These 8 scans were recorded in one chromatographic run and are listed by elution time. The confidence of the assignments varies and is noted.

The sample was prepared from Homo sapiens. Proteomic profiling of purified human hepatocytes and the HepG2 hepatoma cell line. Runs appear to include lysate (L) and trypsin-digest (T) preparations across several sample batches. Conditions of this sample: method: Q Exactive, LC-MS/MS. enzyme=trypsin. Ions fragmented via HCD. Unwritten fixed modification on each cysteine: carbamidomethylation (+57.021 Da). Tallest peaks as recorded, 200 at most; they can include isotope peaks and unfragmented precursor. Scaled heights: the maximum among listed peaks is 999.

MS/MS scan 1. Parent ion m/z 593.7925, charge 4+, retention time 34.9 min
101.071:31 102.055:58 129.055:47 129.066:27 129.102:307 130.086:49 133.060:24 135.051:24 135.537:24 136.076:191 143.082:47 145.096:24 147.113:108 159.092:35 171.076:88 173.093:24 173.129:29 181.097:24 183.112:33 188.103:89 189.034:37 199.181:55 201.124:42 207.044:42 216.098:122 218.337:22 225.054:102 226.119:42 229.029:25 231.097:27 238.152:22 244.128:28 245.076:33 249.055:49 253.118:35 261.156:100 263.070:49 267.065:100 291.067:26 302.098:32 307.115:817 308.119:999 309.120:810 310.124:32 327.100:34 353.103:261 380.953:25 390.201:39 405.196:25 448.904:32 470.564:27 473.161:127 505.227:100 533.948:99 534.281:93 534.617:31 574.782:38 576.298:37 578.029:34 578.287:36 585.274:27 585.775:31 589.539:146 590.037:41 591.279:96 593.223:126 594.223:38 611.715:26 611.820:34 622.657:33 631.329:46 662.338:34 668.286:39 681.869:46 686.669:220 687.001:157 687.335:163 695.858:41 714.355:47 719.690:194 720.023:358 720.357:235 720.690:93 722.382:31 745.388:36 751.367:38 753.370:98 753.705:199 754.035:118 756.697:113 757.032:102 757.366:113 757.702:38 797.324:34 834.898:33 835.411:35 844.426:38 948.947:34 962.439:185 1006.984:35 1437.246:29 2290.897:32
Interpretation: NTVSSARFRKVDVDEYDENK (0.90)
Modified residues: none; Calculated monoisotopic mass: 2371.1404 Da; Explained intensity: 35%; Bond coverage: 9 of 19; Protein match: Actin-related protein 2/3 complex subunit 5 (ARPC5, O15511)
Interpreted peaks:
| m/z | ion |
|---|---|
| 720.02 | y18 3+ M+1 |
| 129.10 | y1-H2O |
| 720.36 | y18 3+ M+2 |
| 686.67 | y17 3+ |
| 753.71 | y19 3+ M+1 |
| 719.69 | y18 3+ |
| 136.08 | Imm-Y |
| 687.34 | y17 3+ M+2 |
| 687.00 | y17 3+ M+1 |
| 589.54 | precursor-NH3 4+ |
| 216.10 | b2 |
| 754.04 | y19 3+ M+2 |
| 147.11 | y1 |
| 261.16 | y2 |
| 505.23 | y4 |
| 753.37 | y19 3+ |
| 720.69 | y18 3+ M+3 |
| 188.10 | a2 |
| 102.06 | Imm-E |
| 130.09 | y1-NH3 |
| 390.20 | y3 |
| 668.29 | y5 |
| 844.43 | b15-NH3 2+ |
| 253.12 | y4 2+ |
| 797.32 | y6 |
| 722.38 | b13-NH3 2+ |
| 244.13 | y2-NH3 |

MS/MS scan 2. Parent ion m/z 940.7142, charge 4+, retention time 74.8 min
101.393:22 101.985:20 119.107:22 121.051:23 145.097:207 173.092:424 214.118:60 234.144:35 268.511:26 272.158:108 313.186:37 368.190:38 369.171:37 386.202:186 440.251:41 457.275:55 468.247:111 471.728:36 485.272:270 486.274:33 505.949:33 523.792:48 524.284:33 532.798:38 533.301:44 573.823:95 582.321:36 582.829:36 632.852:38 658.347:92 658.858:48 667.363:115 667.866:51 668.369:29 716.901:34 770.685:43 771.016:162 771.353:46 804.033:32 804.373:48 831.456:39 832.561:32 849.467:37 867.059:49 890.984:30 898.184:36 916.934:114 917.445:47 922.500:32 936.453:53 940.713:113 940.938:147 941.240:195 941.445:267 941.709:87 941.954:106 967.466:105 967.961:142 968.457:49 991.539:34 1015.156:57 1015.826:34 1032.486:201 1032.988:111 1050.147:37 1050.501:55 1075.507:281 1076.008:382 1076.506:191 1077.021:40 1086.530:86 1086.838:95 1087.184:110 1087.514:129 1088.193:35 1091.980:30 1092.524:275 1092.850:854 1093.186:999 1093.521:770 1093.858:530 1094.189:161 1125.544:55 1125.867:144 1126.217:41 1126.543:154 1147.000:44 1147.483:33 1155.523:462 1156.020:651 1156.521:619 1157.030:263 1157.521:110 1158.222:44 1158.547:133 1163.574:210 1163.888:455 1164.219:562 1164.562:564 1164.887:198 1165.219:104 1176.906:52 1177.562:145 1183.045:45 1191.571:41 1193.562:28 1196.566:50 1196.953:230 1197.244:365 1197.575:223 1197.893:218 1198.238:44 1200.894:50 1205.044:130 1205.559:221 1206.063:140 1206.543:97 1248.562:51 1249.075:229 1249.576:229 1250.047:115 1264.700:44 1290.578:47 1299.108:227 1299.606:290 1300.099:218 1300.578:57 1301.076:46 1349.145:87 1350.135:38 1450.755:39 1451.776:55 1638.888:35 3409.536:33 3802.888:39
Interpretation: TAVNVPRQPTVTSVCSETSQELAEGQRRGSQGDSK (0.90)
Modified residues: only the fixed ones; Calculated monoisotopic mass: 3758.8242 Da; Explained intensity: 53%; Bond coverage: 14 of 34; Protein match: PDZ and LIM domain protein 5 (PDLIM5, Q96HC4)
Interpreted peaks:
| m/z | ion |
|---|---|
| 1093.19 | y30 3+ M+2 |
| 1092.85 | y30 3+ M+1 |
| 1093.52 | y30 3+ M+3 |
| 1156.02 | y21 2+ M+1 |
| 1156.52 | y21 2+ M+2 |
| 1155.52 | y21 2+ |
| 173.09 | b2 |
| 1076.01 | y20 2+ M+1 |
| 1299.61 | y24 2+ M+1 |
| 1075.51 | y20 2+ |
| 1092.52 | y30 3+ |
| 485.27 | b5 |
| 1157.03 | y21 2+ M+3 |
| 1299.11 | y24 2+ |
| 1300.10 | y24 2+ M+2 |
| 1163.57 | y32 3+ |
| 145.10 | a2 |
| 1076.51 | y20 2+ M+2 |
| 386.20 | b4 |
| 967.96 | y18 2+ M+1 |
| 1158.55 | y11-NH3 |
| 1205.04 | y22 2+ |
| 667.36 | b13-H2O 2+ |
| 916.93 | y17 2+ |
| 940.71 | precursor 4+ |
| 468.25 | b5-NH3 |
| 272.16 | b3 |
| 967.47 | y18 2+ |
| 573.82 | b11-NH3 2+ |
| 214.12 | internal VN |
| 457.28 | a5 |
| 1125.54 | y31 3+ |
| 936.45 | precursor-NH3 4+ |
| 1248.56 | y23 2+ |
| 667.87 | b13-H2O 2+ M+1 |
| 1196.57 | y33 3+ |
| 968.46 | y18 2+ M+2 |
| 523.79 | b10-H2O 2+ |
| 1290.58 | y24-NH3 2+ |
| 1264.70 | b12 |
| 533.30 | b10 2+ M+1 |
| 1147.00 | y21-NH3 2+ |
| 770.69 | y21 3+ |
| 368.19 | b4-H2O |
| 532.80 | b10 2+ |
| 632.85 | b12 2+ |
| 313.19 | internal VNV |
| 369.17 | b4-NH3 |
| 849.47 | b8-NH3 |
| 582.32 | b6 |
| 234.14 | y2 |
| 716.90 | b14-H2O 2+ |
| 486.27 | b5 M+1 |
| 524.28 | b10-NH3 2+ |
| 668.37 | b13-H2O 2+ M+2 |

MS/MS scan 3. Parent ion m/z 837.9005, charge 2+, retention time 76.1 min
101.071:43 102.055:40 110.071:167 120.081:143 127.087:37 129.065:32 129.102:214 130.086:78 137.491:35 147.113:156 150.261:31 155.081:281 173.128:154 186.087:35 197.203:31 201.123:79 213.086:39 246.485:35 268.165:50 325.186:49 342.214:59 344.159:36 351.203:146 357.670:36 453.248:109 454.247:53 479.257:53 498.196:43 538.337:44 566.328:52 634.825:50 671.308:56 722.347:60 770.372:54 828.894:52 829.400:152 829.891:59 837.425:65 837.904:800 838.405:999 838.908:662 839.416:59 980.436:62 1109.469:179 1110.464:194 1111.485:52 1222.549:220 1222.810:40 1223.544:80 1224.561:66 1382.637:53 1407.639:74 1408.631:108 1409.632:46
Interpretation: PGLGQIEEENEGAGFK (0.99)
Modified residues: none; Calculated monoisotopic mass: 1673.7897 Da; Explained intensity: 81%; Bond coverage: 10 of 15; Protein match: Next to BRCA1 gene 1 protein (NBR1, Q14596)
Interpreted peaks:
| m/z | ion |
|---|---|
| 838.41 | precursor 2+ M+1 |
| 837.90 | precursor 2+ |
| 838.91 | precursor 2+ M+2 |
| 155.08 | b2 |
| 1222.55 | y11 |
| 129.10 | y1-H2O |
| 1110.46 | y10 M+1 |
| 1109.47 | y10 |
| 147.11 | y1 |
| 829.40 | precursor-NH3 2+ |
| 351.20 | y3 |
| 120.08 | Imm-F |
| 453.25 | b5 |
| 1408.63 | y13 M+1 |
| 1223.54 | y11 M+1 |
| 130.09 | y1-NH3 |
| 1407.64 | y13 |
| 980.44 | y9 |
| 722.35 | y7 |
| 839.42 | precursor 2+ M+3 |
| 454.25 | b5 M+1 |
| 479.26 | y5 |
| 566.33 | b6 |
| 828.89 | precursor-H2O 2+ |
| 268.17 | b3 |
| 325.19 | b4 |
| 1409.63 | y13 M+2 |
| 538.34 | a6 |
| 101.07 | Imm-Q |
| 102.06 | Imm-E |
| 127.09 | a2 |
| 186.09 | internal GQ |
| 129.07 | internal GA |

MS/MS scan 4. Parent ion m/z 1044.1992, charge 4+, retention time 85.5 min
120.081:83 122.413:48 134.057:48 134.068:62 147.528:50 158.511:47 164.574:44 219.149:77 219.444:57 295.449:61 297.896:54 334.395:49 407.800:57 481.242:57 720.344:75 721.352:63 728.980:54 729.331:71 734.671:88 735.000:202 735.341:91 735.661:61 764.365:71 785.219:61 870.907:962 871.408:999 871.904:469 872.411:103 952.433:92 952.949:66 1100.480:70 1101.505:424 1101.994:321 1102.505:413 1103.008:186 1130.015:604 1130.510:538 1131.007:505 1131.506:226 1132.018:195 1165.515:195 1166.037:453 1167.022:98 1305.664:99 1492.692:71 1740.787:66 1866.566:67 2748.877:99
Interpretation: FVAYNEEEEEEDCSLAGPNSYPGSTGAAVGAHDACRDAK (0.60)
Interpreted peaks:
| m/z | ion |
|---|---|
| 871.41 | y18 2+ M+1 |
| 870.91 | y18 2+ |
| 1130.02 | y23 2+ |
| 1130.51 | y23 2+ M+1 |
| 1131.01 | y23 2+ M+2 |
| 871.90 | y18 2+ M+2 |
| 1101.51 | y22 2+ |
| 1131.51 | y23 2+ M+3 |
| 735.00 | y22 3+ M+1 |
| 1165.52 | y24 2+ |
| 872.41 | y18 2+ M+3 |
| 952.43 | y19 2+ |
| 735.34 | y22 3+ M+2 |
| 734.67 | y22 3+ |
| 120.08 | Imm-F |
| 219.15 | a2 |
| 720.34 | y6 |
| 1100.48 | y10 |
| 1740.79 | y18 |
| 721.35 | y6 M+1 |
| 481.24 | b4 |

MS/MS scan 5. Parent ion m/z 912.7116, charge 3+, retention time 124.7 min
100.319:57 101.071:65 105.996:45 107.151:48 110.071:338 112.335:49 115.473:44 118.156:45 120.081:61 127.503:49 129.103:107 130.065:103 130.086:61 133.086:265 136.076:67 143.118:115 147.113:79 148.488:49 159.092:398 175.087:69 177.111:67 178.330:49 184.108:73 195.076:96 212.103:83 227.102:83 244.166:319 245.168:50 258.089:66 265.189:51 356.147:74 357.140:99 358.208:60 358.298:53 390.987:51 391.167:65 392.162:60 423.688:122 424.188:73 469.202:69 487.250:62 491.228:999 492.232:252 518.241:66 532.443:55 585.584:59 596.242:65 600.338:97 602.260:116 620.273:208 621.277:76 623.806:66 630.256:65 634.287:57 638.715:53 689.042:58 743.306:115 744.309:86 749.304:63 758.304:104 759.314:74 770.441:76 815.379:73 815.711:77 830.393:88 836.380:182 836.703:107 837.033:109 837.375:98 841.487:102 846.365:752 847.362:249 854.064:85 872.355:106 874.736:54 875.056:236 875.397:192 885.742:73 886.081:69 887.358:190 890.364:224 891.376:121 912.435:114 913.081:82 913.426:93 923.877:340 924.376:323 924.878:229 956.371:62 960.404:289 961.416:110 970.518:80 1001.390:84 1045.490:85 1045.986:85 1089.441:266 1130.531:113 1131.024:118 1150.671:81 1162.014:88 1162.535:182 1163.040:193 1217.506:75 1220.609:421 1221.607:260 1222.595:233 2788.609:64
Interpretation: EEGGPCLFPGSDSWQENPEEPCSK (0.90)
Modified residues: only the fixed ones; Calculated monoisotopic mass: 2735.1116 Da; Explained intensity: 46%; Bond coverage: 10 of 23; Protein match: E3 ubiquitin-protein ligase RNF213 (RNF213, Q63HN8)
Interpreted peaks:
| m/z | ion |
|---|---|
| 491.23 | y4 |
| 846.37 | y7 |
| 159.09 | Imm-W |
| 923.88 | y16 2+ |
| 924.38 | y16 2+ M+1 |
| 960.40 | y8 |
| 1089.44 | y9 |
| 492.23 | y4 M+1 |
| 847.36 | y7 M+1 |
| 924.88 | y16 2+ M+2 |
| 890.36 | b8 |
| 620.27 | y5 |
| 423.69 | y7 2+ |
| 891.38 | b8 M+1 |
| 602.26 | y5-H2O |
| 743.31 | b7 |
| 961.42 | y8 M+1 |
| 129.10 | y1-H2O |
| 872.36 | b8-H2O |
| 357.14 | internal PGSD |
| 744.31 | b7 M+1 |
| 212.10 | internal GGP |
| 147.11 | y1 |
| 621.28 | y5 M+1 |
| 1217.51 | y10 |
| 356.15 | internal PEE |
| 424.19 | y7 2+ M+1 |
| 469.20 | internal QENP |
| 518.24 | internal PCLF |
| 101.07 | Imm-Q |
| 749.30 | y6 |
| 130.09 | y1-NH3 |
| 120.08 | Imm-F |

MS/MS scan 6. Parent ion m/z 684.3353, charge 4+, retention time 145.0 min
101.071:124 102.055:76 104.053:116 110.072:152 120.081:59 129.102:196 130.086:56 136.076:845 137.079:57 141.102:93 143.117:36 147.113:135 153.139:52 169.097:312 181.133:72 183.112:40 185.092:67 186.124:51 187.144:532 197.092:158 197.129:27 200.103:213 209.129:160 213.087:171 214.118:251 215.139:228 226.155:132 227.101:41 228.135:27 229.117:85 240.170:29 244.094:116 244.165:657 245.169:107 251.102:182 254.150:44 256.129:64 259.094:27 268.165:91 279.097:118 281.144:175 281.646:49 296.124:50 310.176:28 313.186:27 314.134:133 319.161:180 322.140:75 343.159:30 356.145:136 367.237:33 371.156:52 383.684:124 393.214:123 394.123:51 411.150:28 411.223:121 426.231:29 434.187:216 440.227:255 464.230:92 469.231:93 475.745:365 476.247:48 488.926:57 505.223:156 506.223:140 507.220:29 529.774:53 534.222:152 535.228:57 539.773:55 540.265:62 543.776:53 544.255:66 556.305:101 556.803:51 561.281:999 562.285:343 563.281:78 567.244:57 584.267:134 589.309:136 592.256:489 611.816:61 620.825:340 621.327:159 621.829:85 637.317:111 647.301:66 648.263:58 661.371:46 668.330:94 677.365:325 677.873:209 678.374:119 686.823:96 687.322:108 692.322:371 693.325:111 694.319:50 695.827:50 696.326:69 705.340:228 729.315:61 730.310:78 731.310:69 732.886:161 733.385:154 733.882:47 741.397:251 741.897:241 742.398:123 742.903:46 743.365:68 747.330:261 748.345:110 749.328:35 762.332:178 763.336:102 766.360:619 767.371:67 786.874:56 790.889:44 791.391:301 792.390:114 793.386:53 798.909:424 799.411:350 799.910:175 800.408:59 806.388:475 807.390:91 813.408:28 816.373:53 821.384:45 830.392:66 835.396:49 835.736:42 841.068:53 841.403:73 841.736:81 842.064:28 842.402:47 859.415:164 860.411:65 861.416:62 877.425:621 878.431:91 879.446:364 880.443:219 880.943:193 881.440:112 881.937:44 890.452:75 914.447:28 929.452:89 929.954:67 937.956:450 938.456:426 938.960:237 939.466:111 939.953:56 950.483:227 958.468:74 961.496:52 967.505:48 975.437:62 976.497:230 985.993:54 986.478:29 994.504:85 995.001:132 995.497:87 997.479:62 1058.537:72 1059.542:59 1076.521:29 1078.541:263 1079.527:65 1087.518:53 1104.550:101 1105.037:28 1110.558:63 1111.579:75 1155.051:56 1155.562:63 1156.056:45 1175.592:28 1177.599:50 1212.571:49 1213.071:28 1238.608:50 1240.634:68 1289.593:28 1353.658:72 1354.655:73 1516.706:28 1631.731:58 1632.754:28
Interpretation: VNPDTGYIN[+0.9840]YDQLEENARLFHPK (0.99)
Modified residues: deamidation on N9; Calculated monoisotopic mass: 2733.3035 Da; Explained intensity: 39%; Bond coverage: 15 of 22; Protein match: Serine hydroxymethyltransferase, cytosolic (SHMT1, P34896)
Interpreted peaks:
| m/z | ion |
|---|---|
| 136.08 | Imm-Y |
| 244.17 | y2 |
| 937.96 | y15 2+ |
| 938.46 | y15 2+ M+1 |
| 798.91 | y13 2+ |
| 799.41 | y13 2+ M+1 |
| 620.83 | y10 2+ |
| 677.37 | y11 2+ |
| 747.33 | b7 |
| 214.12 | b2 |
| 741.40 | y12 2+ |
| 741.90 | y12 2+ M+1 |
| 938.96 | y15 2+ M+2 |
| 677.87 | y11 2+ M+1 |
| 129.10 | y1-H2O |
| 799.91 | y13 2+ M+2 |
| 732.89 | y12-NH3 2+ |
| 621.33 | y10 2+ M+1 |
| 197.09 | b2-NH3 |
| 733.39 | y12-NH3 2+ M+1 |
| 110.07 | Imm-H |
| 534.22 | internal PDTGY |
| 147.11 | y1 |
| 584.27 | b6 |
| 314.13 | internal PDT |
| 995.00 | y16 2+ M+1 |
| 226.16 | y2-H2O |
| 101.07 | Imm-Q |
| 742.40 | y12 2+ M+2 |
| 678.37 | y11 2+ M+2 |
| 939.47 | y15 2+ M+3 |
| 245.17 | y2 M+1 |
| 556.31 | y9 2+ |
| 1104.55 | y18 2+ |
| 995.50 | y16 2+ M+2 |
| 621.83 | y10 2+ M+2 |
| 994.50 | y16 2+ |
| 841.74 | y21 3+ M+2 |
| 730.31 | b7-NH3 |
| 102.06 | Imm-E |
| 322.14 | internal TGY |
| 841.40 | y21 3+ M+1 |
| 731.31 | b7-NH3 M+1 |
| 1240.63 | y10 |
| 647.30 | internal PDTGYI |
| 1155.56 | y19 2+ M+1 |
| 975.44 | b9 |
| 611.82 | y10-H2O 2+ |
| 729.32 | b7-H2O |
| 800.41 | y13 2+ M+3 |
| 120.08 | Imm-F |
| 535.23 | internal PDTGY M+1 |
| 567.24 | b6-NH3 |
| 137.08 | Imm-Y M+1 |
| 1155.05 | y19 2+ |
| 130.09 | y1-NH3 |
| 985.99 | y16-NH3 2+ |
| 841.07 | y21 3+ |
| 371.16 | internal PDTG |
| 394.12 | internal N[+0.9840]YD |
| 186.12 | a2 |
| 556.80 | y9 2+ M+1 |
| 296.12 | internal PDT-H2O |
| 1212.57 | y20 2+ |
| 733.88 | y12-NH3 2+ M+2 |
| 742.90 | y12 2+ M+3 |
| 1156.06 | y19 2+ M+2 |
| 842.06 | y21 3+ M+3 |
| 1213.07 | y20 2+ M+1 |

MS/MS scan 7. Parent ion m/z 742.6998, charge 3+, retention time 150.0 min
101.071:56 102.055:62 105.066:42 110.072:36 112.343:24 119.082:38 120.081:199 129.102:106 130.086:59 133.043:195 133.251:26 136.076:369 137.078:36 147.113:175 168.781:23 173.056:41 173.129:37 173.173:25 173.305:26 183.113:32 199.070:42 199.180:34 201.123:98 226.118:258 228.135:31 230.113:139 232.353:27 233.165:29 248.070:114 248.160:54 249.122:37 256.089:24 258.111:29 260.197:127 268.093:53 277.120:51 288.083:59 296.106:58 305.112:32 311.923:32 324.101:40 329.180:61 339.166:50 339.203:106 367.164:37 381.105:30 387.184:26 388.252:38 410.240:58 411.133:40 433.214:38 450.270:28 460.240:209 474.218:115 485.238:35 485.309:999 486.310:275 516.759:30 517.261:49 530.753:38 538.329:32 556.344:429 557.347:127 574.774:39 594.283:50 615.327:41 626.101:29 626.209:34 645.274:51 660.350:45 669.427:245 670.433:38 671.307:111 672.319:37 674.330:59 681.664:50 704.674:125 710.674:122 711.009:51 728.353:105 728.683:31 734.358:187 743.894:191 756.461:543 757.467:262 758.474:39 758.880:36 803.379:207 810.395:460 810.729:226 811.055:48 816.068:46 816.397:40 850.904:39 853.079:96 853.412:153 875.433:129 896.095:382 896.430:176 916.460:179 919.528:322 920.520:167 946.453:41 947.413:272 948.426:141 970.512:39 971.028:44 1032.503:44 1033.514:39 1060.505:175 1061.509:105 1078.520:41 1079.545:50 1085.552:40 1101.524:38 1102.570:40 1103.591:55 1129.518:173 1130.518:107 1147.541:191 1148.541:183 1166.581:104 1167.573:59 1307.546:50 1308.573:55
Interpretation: GN[+0.9840]DQVRFELSCYSLAPQIK (0.99)
Modified residues: deamidation on N2; Calculated monoisotopic mass: 2225.0787 Da; Explained intensity: 58%; Bond coverage: 14 of 18; Protein match: Argininosuccinate synthase (ASS1, P00966)
Interpreted peaks:
| m/z | ion |
|---|---|
| 485.31 | y4 |
| 756.46 | y7 |
| 556.34 | y5 |
| 136.08 | Imm-Y |
| 919.53 | y8 |
| 486.31 | y4 M+1 |
| 947.41 | b8 |
| 757.47 | y7 M+1 |
| 226.12 | internal PQ |
| 669.43 | y6 |
| 120.08 | Imm-F |
| 133.04 | Imm-C(cam) |
| 1147.54 | b10 |
| 1148.54 | b10 M+1 |
| 147.11 | y1 |
| 1060.51 | b9 |
| 1129.52 | b10-H2O |
| 557.35 | y5 M+1 |
| 260.20 | y2 |
| 474.22 | b8 2+ |
| 248.07 | internal SC |
| 671.31 | b6 |
| 1130.52 | b10-H2O M+1 |
| 129.10 | y1-H2O |
| 339.20 | internal PQI |
| 1061.51 | b9 M+1 |
| 1166.58 | y10 |
| 201.12 | internal LS |
| 102.06 | Imm-E |
| 288.08 | b3 |
| 130.09 | y1-NH3 |
| 296.11 | internal CY-CO |
| 410.24 | internal LAPQ |
| 101.07 | Imm-Q |
| 277.12 | internal FE |
| 645.27 | b11-H2O 2+ |
| 1079.55 | y9 |
| 1307.55 | b11 |
| 1032.50 | a9 |
| 173.06 | b2 |
| 411.13 | internal SCY |
| 324.10 | internal CY |
| 758.47 | y7 M+2 |
| 1033.51 | a9 M+1 |
| 670.43 | y6 M+1 |
| 530.75 | b9 2+ |
| 388.25 | y3 |
| 249.12 | internal FE-CO |
| 173.13 | internal LS-CO |
| 137.08 | Imm-Y M+1 |
| 183.11 | internal LS-H2O |
| 228.14 | internal QV |

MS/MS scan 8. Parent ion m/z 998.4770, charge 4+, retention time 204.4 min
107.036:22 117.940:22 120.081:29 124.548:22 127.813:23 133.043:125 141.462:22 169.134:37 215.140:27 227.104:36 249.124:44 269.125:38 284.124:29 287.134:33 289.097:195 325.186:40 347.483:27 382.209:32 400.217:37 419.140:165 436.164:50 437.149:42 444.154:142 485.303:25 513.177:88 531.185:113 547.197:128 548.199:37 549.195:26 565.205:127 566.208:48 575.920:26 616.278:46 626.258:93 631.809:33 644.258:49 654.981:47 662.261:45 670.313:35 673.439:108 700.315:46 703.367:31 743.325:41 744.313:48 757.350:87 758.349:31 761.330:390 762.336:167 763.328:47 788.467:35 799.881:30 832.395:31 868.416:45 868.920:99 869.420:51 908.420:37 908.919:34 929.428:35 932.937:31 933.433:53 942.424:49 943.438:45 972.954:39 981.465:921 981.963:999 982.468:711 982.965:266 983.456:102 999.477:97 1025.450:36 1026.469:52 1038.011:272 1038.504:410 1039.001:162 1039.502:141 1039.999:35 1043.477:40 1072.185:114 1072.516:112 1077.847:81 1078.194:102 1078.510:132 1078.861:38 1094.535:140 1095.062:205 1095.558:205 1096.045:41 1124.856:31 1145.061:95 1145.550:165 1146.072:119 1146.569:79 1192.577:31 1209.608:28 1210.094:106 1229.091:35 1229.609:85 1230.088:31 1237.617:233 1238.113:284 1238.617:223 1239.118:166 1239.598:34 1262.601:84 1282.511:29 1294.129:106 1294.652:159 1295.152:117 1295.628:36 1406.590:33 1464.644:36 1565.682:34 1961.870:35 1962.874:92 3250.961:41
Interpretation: EFCQPVPACDSILGQTLLPEGLTSDAQCDDSLRAVK (0.90)
Modified residues: only the fixed ones; Calculated monoisotopic mass: 3989.8809 Da; Explained intensity: 67%; Bond coverage: 16 of 35; Protein match: Alpha-tocopherol transfer protein-like (TTPAL, Q9BTX7)
Interpreted peaks:
| m/z | ion |
|---|---|
| 981.96 | y18 2+ M+1 |
| 981.47 | y18 2+ |
| 982.47 | y18 2+ M+2 |
| 1038.50 | y19 2+ M+1 |
| 761.33 | b6 |
| 1238.11 | y23 2+ M+1 |
| 1038.01 | y19 2+ |
| 982.97 | y18 2+ M+3 |
| 1237.62 | y23 2+ |
| 1238.62 | y23 2+ M+2 |
| 289.10 | internal CQ |
| 762.34 | b6 M+1 |
| 1239.12 | y23 2+ M+3 |
| 419.14 | b3-H2O |
| 1039.00 | y19 2+ M+2 |
| 444.15 | internal PACD |
| 1039.50 | y19 2+ M+3 |
| 1094.54 | y20 2+ |
| 547.20 | b4-H2O |
| 565.21 | b4 |
| 133.04 | Imm-C(cam) |
| 531.19 | internal PACDS |
| 673.44 | y6 |
| 1294.13 | y24 2+ |
| 1145.06 | y21 2+ |
| 1262.60 | y11 |
| 933.43 | y17 2+ M+1 |
| 436.16 | internal FCQ |
| 644.26 | b5-H2O |
| 744.31 | b6-NH3 |
| 566.21 | b4 M+1 |
| 662.26 | b5 |
| 868.42 | y16 2+ |
| 249.12 | a2 |
| 437.15 | b3 |
| 743.33 | b6-H2O |
| 325.19 | internal QPV |
| 972.95 | y18-NH3 2+ |
| 269.13 | internal GQT-H2O |
| 400.22 | internal LGQT |
| 548.20 | b4-H2O M+1 |
| 227.10 | internal PE |
| 1229.09 | y23-NH3 2+ |
| 788.47 | y7 |
| 929.43 | b8 |
| 631.81 | y11 2+ |
| 287.13 | internal GQT |
| 932.94 | y17 2+ |
| 120.08 | Imm-F |
| 284.12 | internal PEG |
| 215.14 | internal TL |